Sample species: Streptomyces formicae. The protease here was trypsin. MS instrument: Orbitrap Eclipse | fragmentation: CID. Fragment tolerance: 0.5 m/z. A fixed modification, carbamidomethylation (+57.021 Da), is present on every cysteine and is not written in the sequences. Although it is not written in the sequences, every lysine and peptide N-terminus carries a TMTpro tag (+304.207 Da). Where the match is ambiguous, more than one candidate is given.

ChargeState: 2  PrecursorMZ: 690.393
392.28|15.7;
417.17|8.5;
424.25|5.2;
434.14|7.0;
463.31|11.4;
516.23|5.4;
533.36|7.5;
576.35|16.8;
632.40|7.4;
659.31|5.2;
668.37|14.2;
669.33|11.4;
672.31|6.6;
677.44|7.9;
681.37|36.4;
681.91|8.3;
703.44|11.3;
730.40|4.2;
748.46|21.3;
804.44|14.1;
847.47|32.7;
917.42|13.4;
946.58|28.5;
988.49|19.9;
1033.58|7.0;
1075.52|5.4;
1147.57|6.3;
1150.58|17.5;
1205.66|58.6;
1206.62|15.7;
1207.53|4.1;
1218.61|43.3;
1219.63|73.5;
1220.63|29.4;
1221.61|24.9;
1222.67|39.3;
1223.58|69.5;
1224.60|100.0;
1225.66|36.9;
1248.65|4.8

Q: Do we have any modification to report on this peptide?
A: None.

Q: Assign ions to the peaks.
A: 434.14 [y4]; 533.36 [y5]; 632.40 [y6]; 703.44 [y7]; 804.44 [y8]; 917.42 [y9]; 988.49 [y10]; 392.28 [b1]; 463.31 [b2]; 576.35 [b3]; 677.44 [b4]; 748.46 [b5]; 847.47 [b6]; 946.58 [b7]; 1033.58 [b8]; 1205.66 [b10]; 417.17 [y4-NH3]; 516.23 [y5-NH3]; 659.31 [b4-H2O]; 730.40 [b5-H2O]; 681.37 [precursor-H2O 2+]; 1206.62 [b10 isotope]

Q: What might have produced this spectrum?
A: SAITAVVSGDR, almost certain

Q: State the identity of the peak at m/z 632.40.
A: Identity of m/z 632.40: y6 - the last 6 residues (VVSGDR), charge 1+.

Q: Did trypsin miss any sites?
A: No, none.

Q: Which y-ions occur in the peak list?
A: y4, y5, y6, y7, y8, y9 and y10.